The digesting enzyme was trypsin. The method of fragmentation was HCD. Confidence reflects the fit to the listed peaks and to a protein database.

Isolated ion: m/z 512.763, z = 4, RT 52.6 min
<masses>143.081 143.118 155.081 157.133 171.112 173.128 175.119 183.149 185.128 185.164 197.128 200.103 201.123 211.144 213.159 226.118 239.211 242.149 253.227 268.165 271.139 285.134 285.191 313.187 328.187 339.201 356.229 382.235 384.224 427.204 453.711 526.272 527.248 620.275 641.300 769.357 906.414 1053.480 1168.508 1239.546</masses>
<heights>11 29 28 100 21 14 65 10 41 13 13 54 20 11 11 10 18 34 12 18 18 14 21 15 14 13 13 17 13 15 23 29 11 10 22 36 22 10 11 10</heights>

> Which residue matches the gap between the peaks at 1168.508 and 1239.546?
The interval measures 71.038 and matches alanine (A), residue mass 71.037.

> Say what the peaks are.
175.119 y1+
427.204 y3+
526.272 y4+
641.300 y5+
769.357 y6+
906.414 y7+
453.711 y7++
1053.480 y8+
527.248 y8++
1168.508 y9+
1239.546 y10+
620.275 y10++
185.128 b2+
242.149 b3+
313.187 b4+
384.224 b5+
157.133 a2+
285.191 a4+
356.229 a5+
143.081 int AA
143.118 int LG-CO
171.112 int LG
200.103 int GAA
285.134 int FH

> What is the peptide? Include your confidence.
1) ALGAALAAGLADFHQDVHDR	0.99

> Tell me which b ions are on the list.
b2, b3, b4 and b5.

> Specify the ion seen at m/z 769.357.
You are looking at y6+ at m/z 769.357, which corresponds to the last 6 residues (QDVHDR), charge 1+.